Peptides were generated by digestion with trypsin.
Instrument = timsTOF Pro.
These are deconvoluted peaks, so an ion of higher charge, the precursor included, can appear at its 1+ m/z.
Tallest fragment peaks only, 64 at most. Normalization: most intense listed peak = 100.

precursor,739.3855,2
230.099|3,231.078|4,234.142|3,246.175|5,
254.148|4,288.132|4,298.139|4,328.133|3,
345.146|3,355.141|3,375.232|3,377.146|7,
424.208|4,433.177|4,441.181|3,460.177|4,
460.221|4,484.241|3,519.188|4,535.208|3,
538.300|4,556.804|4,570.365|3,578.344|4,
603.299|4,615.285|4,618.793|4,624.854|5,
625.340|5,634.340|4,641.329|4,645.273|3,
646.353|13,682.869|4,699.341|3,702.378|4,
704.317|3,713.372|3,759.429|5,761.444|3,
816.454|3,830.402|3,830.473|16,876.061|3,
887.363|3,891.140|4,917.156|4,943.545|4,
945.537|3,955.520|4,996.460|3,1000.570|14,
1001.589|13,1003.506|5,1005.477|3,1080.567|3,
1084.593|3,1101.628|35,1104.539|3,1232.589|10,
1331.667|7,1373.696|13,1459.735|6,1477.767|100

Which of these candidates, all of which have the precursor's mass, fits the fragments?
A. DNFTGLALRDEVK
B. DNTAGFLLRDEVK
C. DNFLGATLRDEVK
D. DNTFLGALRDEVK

A (DNFTGLALRDEVK).

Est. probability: 99%
Ion assignments:
m/z 1477.77: prec
m/z 1101.63: y10
m/z 830.47: y7
m/z 1000.57: y9
m/z 646.35: y5
m/z 1232.59: b11
m/z 1331.67: b12
m/z 377.15: b3
m/z 759.43: y6
m/z 624.85: y11++
m/z 943.55: y8
m/z 460.18: b4-H2O
m/z 535.21: b5
m/z 1084.59: y10-NH3